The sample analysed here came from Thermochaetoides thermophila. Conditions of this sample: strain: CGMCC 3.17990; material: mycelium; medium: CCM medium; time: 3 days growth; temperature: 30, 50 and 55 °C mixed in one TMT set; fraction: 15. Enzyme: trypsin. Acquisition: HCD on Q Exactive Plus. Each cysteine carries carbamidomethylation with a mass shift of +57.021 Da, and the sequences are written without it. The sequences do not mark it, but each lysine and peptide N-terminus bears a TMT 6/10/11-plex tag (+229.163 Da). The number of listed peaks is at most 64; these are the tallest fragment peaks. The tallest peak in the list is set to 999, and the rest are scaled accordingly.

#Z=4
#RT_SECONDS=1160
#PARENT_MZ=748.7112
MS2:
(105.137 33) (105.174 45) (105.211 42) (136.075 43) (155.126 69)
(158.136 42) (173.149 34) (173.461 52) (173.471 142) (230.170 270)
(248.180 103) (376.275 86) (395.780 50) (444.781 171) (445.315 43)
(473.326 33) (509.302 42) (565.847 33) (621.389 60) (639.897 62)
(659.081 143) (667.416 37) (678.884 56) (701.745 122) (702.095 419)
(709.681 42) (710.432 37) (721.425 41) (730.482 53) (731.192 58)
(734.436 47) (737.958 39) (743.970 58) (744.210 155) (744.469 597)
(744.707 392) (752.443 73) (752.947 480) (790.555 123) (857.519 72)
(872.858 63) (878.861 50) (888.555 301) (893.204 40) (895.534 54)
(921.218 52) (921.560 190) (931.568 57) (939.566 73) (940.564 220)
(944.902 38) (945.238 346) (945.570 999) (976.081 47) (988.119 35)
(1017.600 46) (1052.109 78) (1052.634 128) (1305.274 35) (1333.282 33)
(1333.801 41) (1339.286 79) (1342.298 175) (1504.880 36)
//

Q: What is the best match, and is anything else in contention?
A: SKVDELKPEFQNVGKK (near certain)

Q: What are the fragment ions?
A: cleaved tag 230.170, y1 376.275, y3++ 395.780, b4++ 444.781, y4++ 445.315, b5++ 509.302, b6++ 565.847, y10+++ 621.389, y7++ 639.897, y11+++ 659.081, b12+++ 701.745, y12+++ 702.095, parent-H2O++++ 744.210, b7++ 744.469, y9++ 752.947, y3 790.555, b9++ 857.519, b15+++ 872.858, b4 888.555, y10++ 931.568, y11++ 988.119, b5 1017.600, b12++ 1052.109, y12++ 1052.634, y9 1504.880

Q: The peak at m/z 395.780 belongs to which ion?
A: For m/z 395.780, the assignment is y3++: the last 3 residues (GKK), charge 2+.